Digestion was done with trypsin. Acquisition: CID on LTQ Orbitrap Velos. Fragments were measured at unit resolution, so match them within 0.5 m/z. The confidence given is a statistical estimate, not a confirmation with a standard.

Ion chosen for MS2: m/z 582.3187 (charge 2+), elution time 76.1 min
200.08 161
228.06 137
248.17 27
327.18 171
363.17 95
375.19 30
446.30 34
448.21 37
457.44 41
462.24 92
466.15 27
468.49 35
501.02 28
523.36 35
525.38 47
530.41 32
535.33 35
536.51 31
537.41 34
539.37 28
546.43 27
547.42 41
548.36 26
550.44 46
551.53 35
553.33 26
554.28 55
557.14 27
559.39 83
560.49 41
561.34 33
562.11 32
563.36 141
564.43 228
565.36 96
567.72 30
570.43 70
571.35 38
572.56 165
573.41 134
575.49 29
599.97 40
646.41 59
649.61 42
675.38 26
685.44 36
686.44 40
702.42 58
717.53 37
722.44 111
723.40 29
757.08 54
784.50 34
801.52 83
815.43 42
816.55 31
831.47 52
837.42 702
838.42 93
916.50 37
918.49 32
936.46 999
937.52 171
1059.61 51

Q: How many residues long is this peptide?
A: It contains 10 residues.

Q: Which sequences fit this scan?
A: NLVDFLVDTK
Probability correct: 99%

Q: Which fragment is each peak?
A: y8 at 936.46, y7 at 837.42, b3 at 327.18, y8 M+1 at 937.52, a2 at 200.08, b2 at 228.06, y6 at 722.44, y3 at 363.17, y7 M+1 at 838.42, y4 at 462.24, b7 at 801.52, b6 at 702.42, y9²⁺ at 525.38, b8 at 916.50, b7-NH3 at 784.50, y8-H2O at 918.49, y6 M+1 at 723.40, y2 at 248.17

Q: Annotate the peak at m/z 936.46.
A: At m/z 936.46 the ion is y8, which denotes the last 8 residues (VDFLVDTK), charge 1+.

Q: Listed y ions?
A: y2, y3, y4, y6, y7, y8 and y9.